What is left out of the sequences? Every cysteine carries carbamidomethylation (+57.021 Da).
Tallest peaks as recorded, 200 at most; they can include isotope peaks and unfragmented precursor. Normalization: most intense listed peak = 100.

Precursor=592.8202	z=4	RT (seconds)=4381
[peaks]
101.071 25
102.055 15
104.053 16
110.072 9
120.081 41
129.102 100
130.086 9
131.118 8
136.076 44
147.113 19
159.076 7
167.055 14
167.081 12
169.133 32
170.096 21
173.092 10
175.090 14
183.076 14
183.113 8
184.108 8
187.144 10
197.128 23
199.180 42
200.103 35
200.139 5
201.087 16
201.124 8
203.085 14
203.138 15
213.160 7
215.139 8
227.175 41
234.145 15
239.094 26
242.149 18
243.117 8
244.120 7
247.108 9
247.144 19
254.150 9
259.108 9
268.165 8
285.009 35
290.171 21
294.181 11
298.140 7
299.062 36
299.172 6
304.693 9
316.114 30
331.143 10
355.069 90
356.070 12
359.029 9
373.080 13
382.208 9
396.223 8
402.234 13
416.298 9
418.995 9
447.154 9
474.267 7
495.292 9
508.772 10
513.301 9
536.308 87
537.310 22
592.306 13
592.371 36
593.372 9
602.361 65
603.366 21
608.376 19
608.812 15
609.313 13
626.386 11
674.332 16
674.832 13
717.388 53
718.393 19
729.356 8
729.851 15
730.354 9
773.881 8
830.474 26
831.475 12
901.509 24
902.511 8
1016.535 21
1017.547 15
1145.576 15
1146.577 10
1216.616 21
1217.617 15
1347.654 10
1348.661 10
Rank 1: ILLQGTPVAQMAEDAIDGERLK
Estimated confidence: high
Formula: C102H174N28O34S | Share of listed intensity explained: 46% | Cleavages seen: 13 of 21 | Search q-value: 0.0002 | Order taken from the database: L3-T6, P7-V8, A9-Q10, G18-E19, R20-L21
Annotation: 101.071 immonium Q; 102.055 immonium E; 104.053 immonium M; 129.102 y1-H2O; 130.086 y1-NH3; 147.113 y1; 199.180 a2; 200.139 y3-NH3++; 227.175 b2; 268.165 int. PVA; 299.172 int. LQG; 316.114 int. AED; 331.143 int. AQM; 396.223 int. PVAQ; 416.298 y3; 447.154 int. MAED; 508.772 y9++; 602.361 y5; 603.366 y5 M+1; 608.376 b6-H2O; 608.812 y11++; 609.313 y11++ M+1; 626.386 b6; 674.332 y12++; 674.832 y12++ M+1; 717.388 y6; 718.393 y6 M+1; 729.356 y13-H2O++; 729.851 y13-NH3++; 730.354 y13-NH3++ M+1; 773.881 y14++; 830.474 y7; 831.475 y7 M+1; 901.509 y8; 902.511 y8 M+1; 1016.535 y9; 1017.547 y9 M+1; 1145.576 y10; 1146.577 y10 M+1; 1216.616 y11; 1217.617 y11 M+1; 1347.654 y12; 1348.661 y12 M+1

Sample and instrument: Organism: Equus caballus. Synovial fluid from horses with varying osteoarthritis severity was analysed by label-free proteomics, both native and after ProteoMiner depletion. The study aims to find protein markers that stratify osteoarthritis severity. The peptides come from proteins digested with trypsin. Mass spectrometer used: Q Exactive.